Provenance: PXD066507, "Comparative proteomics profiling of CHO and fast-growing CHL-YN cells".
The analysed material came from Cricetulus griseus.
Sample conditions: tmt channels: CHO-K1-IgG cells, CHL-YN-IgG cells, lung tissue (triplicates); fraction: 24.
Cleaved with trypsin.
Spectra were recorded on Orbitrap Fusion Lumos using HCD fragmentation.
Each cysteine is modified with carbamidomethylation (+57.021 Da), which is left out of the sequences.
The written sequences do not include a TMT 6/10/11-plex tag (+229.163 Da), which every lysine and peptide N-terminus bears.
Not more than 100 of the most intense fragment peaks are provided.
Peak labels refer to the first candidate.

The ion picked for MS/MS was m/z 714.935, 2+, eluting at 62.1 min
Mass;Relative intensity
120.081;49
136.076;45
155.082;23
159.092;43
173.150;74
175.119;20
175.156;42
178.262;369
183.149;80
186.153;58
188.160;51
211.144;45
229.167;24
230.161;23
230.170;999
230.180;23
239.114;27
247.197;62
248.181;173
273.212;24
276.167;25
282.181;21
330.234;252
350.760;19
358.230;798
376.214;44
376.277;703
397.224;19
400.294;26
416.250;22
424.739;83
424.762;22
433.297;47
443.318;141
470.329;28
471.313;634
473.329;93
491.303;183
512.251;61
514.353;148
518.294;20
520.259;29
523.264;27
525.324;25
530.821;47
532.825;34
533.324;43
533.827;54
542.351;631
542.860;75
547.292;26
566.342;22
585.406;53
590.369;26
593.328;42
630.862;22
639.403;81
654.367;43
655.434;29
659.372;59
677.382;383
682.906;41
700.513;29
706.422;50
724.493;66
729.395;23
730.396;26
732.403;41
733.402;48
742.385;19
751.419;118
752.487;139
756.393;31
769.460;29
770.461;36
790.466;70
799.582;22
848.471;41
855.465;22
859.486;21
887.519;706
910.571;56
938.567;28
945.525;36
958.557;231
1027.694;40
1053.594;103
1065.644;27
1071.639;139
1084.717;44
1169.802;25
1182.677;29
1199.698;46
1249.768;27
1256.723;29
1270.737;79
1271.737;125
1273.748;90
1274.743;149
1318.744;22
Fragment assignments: 376.277 = y1+, 491.303 = y2+, 677.382 = y3+, 790.466 = y4+, 887.519 = y5+, 958.557 = y6+, 1071.639 = y7+, 358.230 = b1+, 471.313 = b2+, 542.351 = b3+, 639.403 = b4+, 752.487 = b5+, 938.567 = b6+, 1053.594 = b7+, 659.372 = y3-H2O+, 525.324 = b3-NH3+, 330.234 = a1+, 443.318 = a2+, 514.353 = a3+, 724.493 = a5+, 910.571 = a6+, 706.422 = parent-NH3++, 183.149 = internal PI-CO, 211.144 = internal PI, 282.181 = internal LAP, 397.224 = internal PIW, 512.251 = internal PIWD, 159.092 = immonium W, 230.170 = whole tag
Assignment: QLAPIWDK
Estimated probability: 99%
Other candidates: nothing close
Formula: C62[13C]8H111N13[15N]2O16
Intensity explained: 67%
Bonds covered: 7 of 7
Probably mixed in: LKVLDGIPPPYDK [z=3] - 654.367 = y3+, 700.513 = b2+, 751.419 = y4+, 799.582 = b3+, 848.471 = y5+, 945.525 = y6+, 1027.694 = b5+, 1084.717 = b6+